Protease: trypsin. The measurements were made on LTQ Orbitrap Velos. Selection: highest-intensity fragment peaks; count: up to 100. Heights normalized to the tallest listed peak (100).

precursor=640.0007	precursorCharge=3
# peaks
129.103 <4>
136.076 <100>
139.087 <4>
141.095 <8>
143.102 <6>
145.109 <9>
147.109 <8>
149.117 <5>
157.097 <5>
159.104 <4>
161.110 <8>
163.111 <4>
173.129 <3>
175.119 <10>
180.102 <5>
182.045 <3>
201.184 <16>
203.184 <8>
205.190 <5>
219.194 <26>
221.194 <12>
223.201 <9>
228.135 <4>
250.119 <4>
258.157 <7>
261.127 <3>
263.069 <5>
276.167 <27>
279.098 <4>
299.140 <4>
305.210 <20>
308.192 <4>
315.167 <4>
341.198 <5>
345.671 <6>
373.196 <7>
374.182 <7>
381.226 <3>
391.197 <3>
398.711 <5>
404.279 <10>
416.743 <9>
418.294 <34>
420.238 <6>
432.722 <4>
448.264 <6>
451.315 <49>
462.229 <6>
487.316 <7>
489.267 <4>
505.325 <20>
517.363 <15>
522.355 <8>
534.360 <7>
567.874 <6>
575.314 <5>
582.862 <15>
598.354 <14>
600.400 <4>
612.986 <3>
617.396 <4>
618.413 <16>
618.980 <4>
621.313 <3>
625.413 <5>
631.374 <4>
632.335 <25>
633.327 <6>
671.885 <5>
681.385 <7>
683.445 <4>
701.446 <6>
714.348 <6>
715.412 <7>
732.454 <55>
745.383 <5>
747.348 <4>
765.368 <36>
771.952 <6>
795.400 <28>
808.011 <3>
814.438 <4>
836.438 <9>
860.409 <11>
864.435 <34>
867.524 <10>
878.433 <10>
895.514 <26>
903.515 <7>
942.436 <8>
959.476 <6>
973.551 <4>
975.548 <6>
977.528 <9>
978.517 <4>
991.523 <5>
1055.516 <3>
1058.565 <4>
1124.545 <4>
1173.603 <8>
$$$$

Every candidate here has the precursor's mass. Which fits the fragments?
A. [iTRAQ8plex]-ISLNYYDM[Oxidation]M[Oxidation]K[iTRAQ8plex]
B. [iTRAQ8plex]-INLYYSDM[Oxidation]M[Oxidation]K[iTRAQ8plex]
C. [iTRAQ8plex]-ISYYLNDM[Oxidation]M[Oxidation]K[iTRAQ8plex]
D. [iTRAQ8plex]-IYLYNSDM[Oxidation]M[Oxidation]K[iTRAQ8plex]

The answer is A. The number of matched b and y ions is 12 for A, 8 for B, 9 for C and 8 for D.

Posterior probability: 99%
Fragment matches: imm Y (136.076), cleaved tag (305.210), internal SLN (315.167), y3-CH4SO(2+) (341.198), y3(2+) (373.196), internal LNY (391.197), b1 (418.294), y1 (451.315), b2-H2O (487.316), b2 (505.325), y2 (598.354), b3-H2O (600.400), b3 (618.413), y3-CH4SO (681.385), b4 (732.454), y3 (745.383), y4 (860.409), a5 (867.524), b5 (895.514), y5-CH4SO (959.476), b6 (1058.565), b7 (1173.603)